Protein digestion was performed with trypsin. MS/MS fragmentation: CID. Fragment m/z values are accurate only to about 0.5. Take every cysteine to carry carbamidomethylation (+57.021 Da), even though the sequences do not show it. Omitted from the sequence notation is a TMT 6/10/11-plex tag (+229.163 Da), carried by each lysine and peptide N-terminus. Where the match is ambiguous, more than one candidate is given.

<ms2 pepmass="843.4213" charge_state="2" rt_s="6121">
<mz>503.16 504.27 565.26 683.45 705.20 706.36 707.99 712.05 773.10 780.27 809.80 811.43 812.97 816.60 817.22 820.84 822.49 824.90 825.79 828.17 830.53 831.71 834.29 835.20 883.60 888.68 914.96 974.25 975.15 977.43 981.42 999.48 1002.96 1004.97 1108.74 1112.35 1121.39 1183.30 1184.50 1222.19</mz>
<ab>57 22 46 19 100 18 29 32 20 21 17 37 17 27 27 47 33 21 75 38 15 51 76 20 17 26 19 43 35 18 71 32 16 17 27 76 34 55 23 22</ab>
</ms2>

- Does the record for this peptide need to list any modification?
  No, there is none to report.

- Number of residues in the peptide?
  Residue count: 13.

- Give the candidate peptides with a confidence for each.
    SFTFPGDSDSLQR	firm

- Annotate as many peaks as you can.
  {"503.16": "y4", "705.20": "y6", "974.25": "y9", "1121.39": "y10", "565.26": "b3", "712.05": "b4", "981.42": "b7", "1183.30": "b9", "834.29": "p-H2O(2+)", "504.27": "y4+i", "706.36": "y6+i", "1184.50": "b9+i"}

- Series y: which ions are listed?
  y4, y6, y9 and y10.

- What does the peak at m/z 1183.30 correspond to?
  The peak at m/z 1183.30 is b9: the first 9 residues (SFTFPGDSD), charge 1+.